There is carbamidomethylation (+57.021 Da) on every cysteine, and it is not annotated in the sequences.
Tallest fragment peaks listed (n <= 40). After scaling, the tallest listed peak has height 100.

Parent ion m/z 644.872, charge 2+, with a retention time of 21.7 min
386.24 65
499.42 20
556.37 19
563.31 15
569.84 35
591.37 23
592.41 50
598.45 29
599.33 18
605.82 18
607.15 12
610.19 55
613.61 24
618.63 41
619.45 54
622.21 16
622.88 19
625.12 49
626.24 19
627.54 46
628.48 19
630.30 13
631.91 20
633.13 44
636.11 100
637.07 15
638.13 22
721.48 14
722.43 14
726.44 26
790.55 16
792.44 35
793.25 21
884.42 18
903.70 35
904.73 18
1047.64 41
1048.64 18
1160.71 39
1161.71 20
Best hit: KLYSAQVIPNR
Reliability: high, 99%
Modified residues: none
Elemental formula: C58H97N17O16
Share of listed intensity explained: 39%
Backbone bonds with an ion: 7 of 10
From protein: DNA-directed RNA polymerase subunit beta (rpoB, A0AAC9W5P9)
Protein positions: 155-165
Species: Eubacterium limosum
What each peak is: 386.24 -> y3+, 499.42 -> y4+, 563.31 -> b5+, 598.45 -> y5+, 636.11 -> prec-H2O++, 726.44 -> y6+, 790.55 -> b7+, 884.42 -> y8+, 903.70 -> b8+, 904.73 -> b8+ iso1, 1047.64 -> y9+, 1048.64 -> y9+ iso1, 1160.71 -> y10+, 1161.71 -> y10+ iso1

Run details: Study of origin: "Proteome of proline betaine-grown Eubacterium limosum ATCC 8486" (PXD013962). Species sampled: Eubacterium limosum. The study asks which enzymes let the human gut acetogen Eubacterium limosum demethylate proline betaine to N-methyl proline. Cells grown on defined medium with proline betaine were profiled by proteomics, and the proteomes were compared with lactate-grown cells to find the proline betaine:tetrahydrofolate methyltransferase system. Sample details: strain: ATCC 8486; material: cells; medium: defined medium with 50 mM proline betaine; treatment: growth substrate proline betaine. The sample was digested using trypsin. The spectra were recorded on Orbitrap Fusion. The fragment scans are low resolution (about ±0.5 m/z).